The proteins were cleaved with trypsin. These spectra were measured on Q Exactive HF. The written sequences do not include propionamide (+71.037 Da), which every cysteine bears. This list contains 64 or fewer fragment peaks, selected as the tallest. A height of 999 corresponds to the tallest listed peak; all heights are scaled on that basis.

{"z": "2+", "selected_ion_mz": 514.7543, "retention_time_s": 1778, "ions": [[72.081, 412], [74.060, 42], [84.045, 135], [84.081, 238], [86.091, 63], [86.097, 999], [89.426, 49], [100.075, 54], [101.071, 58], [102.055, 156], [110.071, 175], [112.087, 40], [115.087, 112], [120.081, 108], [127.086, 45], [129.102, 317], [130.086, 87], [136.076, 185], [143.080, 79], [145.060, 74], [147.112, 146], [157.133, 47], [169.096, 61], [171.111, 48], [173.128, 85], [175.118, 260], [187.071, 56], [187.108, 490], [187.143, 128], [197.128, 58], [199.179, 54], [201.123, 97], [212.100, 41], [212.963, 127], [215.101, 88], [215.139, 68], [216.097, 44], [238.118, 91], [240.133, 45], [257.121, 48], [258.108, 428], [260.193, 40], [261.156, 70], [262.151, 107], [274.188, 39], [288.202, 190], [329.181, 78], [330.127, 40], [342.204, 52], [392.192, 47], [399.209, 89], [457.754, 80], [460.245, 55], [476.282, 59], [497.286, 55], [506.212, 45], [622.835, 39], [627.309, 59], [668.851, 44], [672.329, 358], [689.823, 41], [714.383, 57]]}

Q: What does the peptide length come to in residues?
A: 10 residues.

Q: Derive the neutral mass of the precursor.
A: 1027.494 Da, where the mass equals 2 times (m/z − 1.00728).

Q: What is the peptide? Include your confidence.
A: AADVPDGDLR
ID confidence: secure

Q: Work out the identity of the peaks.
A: 72.081 imm V, 86.097 imm L/I, 112.087 imm R-NH3, 115.087 a2, 143.080 b2, 175.118 y1, 258.108 b3, 288.202 y2, 460.245 y4, 672.329 y6